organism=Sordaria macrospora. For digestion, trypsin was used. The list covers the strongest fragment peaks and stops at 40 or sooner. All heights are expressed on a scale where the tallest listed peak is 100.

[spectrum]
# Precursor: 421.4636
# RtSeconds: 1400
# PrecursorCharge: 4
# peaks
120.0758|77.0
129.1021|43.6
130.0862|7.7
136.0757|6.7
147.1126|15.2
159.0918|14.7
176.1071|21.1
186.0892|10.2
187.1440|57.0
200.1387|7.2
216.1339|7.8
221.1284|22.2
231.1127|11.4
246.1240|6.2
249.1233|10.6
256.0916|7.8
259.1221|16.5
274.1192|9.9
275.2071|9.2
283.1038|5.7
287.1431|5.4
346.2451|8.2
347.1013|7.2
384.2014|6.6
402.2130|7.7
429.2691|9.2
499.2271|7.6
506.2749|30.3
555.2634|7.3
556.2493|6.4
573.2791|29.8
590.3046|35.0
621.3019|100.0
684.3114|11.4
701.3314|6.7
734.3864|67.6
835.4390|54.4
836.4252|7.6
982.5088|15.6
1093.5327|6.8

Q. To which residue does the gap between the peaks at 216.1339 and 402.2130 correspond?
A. The gap equals 186.0791 and corresponds to tryptophan (W), which has a residue mass of 186.0793.

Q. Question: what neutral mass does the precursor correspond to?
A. Take the m/z, subtract 1.00728, multiply what remains by 4, and you get 1681.825 Da.

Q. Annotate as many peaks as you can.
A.
147.1126 → y1
275.2071 → y2
346.2451 → y3
506.2749 → y4
621.3019 → y5
734.3864 → y6
835.4390 → y7
982.5088 → y8
216.1339 → b2
402.2130 → b3
573.2791 → b5
287.1431 → b5^2
701.3314 → b6
129.1021 → y1-H2O
130.0862 → y1-NH3
1093.5327 → y9-NH3
384.2014 → b3-H2O
499.2271 → b4-NH3
555.2634 → b5-H2O
556.2493 → b5-NH3
684.3114 → b6-NH3
186.0892 → GQ internal
200.1387 → AK internal
221.1284 → FT-CO internal
231.1127 → FT-H2O internal
246.1240 → SW-CO internal
249.1233 → FT internal
274.1192 → SW internal
347.1013 → DC[Carbamidomethyl]A internal
159.0918 → Imm-W

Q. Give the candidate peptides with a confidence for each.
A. KSWNGQFTIDC[Carbamidomethyl]AKK
Match confidence: confident, 99%

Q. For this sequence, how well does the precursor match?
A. With a calculated m/z of 421.4634, the error comes to +0.4 ppm.

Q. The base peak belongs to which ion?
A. m/z 621.3019, ion y5, the last 5 residues (DCAKK), charge 1+.

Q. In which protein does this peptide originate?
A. Peptidase A1 domain-containing protein (SMACR_03712, A0A8S8ZYK3), residues 308 to 321.